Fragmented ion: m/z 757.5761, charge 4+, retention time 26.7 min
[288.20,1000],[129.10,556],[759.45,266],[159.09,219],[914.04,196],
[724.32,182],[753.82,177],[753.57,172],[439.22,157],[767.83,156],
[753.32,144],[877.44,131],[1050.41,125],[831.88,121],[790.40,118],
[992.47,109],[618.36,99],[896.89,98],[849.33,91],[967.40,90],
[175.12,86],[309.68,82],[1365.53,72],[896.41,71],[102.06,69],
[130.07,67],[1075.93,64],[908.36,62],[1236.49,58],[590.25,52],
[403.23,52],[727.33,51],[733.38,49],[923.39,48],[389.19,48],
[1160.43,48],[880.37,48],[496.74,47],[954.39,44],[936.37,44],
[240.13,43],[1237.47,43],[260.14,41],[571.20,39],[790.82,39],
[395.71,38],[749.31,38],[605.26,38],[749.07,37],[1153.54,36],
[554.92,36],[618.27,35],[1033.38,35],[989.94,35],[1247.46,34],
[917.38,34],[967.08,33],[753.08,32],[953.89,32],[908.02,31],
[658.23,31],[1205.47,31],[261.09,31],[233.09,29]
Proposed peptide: KMESEEDSNWEKSPDNEDSGDSKDIR 99%
PTMs: none | Chemical formula: C121H187N35O54S | Explained intensity: 73% | Protein: Golgi phosphoprotein 3-like (GOLPH3L, Q9H4A5) | Residues: 20-45 | Taxon: Homo sapiens | Precursor neutral mass: 3026.275 Da | Residues the ladder does not order: K1-M2, S4-E5, E6-D7, P14-D15, S22-K23
Marked peaks: 102.06 = immonium E, 159.09 = immonium W, 175.12 = y1, 233.09 = int(ME-CO), 260.14 = b2, 261.09 = int(ME), 288.20 = y2, 309.68 = y5²⁺, 389.19 = b3, 395.71 = y7²⁺, 403.23 = y3, 439.22 = y8²⁺, 496.74 = y9²⁺, 554.92 = y15³⁺, 571.20 = int(PDNED), 605.26 = b5, 618.27 = y11²⁺, 618.36 = y5, 658.23 = int(PDNEDS), 724.32 = y13²⁺, 733.38 = y6, 753.32 = precursor-NH3⁴⁺, 753.57 = precursor-NH3⁴⁺ M+1, 753.82 = precursor-NH3⁴⁺ M+2, 767.83 = y14²⁺, 790.40 = y7, 790.82 = b13²⁺, 831.88 = y15²⁺, 849.33 = b7, 877.44 = y8, 880.37 = y23³⁺, 896.41 = y16²⁺, 914.04 = b24³⁺, 923.39 = y24³⁺, 936.37 = b8, 953.89 = b16²⁺, 954.39 = b16²⁺ M+1, 992.47 = y9, 1033.38 = b9-NH3, 1050.41 = b9, 1075.93 = b18²⁺, 1205.47 = b21²⁺, 1236.49 = b10, 1365.53 = b11

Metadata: Material from Homo sapiens was analysed. Experimental condition: extract: whole proteome; method: triplex SILAC (light/medium/heavy), basic reversed-phase fractionation, Q Exactive; silac mix: light DMSO, medium lenalidomide 1 uM, heavy lenalidomide 10 uM; fraction: 03. Proteins were subjected to digestion with trypsin. The technique used to fragment the peptides was HCD.